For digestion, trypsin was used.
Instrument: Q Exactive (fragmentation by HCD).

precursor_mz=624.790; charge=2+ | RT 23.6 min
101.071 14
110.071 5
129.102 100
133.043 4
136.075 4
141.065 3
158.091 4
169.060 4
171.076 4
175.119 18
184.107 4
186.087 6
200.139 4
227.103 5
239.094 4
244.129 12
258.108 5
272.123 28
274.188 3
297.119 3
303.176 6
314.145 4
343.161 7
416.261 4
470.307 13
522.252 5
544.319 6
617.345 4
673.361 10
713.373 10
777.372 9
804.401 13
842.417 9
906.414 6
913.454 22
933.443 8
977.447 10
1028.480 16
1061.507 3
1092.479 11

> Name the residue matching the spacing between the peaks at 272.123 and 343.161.
Between the peaks lies a gap of 71.038, matching alanine (A), for which the residue mass is 71.037.

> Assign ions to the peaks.
129.102 -> a1, 133.043 -> imm C(cam), 158.091 -> y1-NH3, 175.119 -> y1, 244.129 -> a2, 272.123 -> b2, 274.188 -> y2, 343.161 -> b3, 470.307 -> y4, 617.345 -> y5, 713.373 -> y6-CH4SO, 777.372 -> y6, 842.417 -> y7-CH4SO, 906.414 -> y7, 913.454 -> y8-CH4SO, 977.447 -> y8, 1028.480 -> y9-CH4SO, 1092.479 -> y9

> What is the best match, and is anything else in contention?
[Carbamidomethyl]-VDAEC[Carbamidomethyl]M[Oxidation]PVVR
Match probability: 85%
Other possibilities: nothing close

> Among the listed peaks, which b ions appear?
b2 and b3.

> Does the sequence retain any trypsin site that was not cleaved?
No missed cleavages.

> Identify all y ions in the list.
y1, y2, y4, y5, y6, y7, y8 and y9.